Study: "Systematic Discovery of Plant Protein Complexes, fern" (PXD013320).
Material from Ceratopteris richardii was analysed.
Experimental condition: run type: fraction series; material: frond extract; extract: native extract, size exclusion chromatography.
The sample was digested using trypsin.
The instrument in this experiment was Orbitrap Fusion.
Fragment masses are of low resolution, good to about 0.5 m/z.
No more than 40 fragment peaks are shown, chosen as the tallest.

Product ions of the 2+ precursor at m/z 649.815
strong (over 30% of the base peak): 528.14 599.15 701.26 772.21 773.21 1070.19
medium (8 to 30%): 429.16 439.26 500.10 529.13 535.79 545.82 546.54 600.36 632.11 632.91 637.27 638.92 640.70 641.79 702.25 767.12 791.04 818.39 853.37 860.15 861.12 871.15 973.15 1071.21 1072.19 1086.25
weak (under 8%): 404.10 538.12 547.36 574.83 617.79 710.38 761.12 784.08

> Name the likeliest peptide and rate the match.
1. DIGC[Carbamidomethyl]EWVILGH 99%

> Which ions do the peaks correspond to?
{"y4": 439.26, "y9^2": 535.79, "y5": 538.12, "b5": 574.83, "precursor-18^2": 640.70, "b6": 761.12, "y7": 853.37, "b7": 860.15, "b8": 973.15, "y9": 1070.19, "y9 13C": 1071.21, "b9": 1086.25}

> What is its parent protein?
Triosephosphate isomerase, chloroplastic (KP509_11G059200, A0A8T2TTB3), residues 146 to 156.

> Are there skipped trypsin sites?
Zero.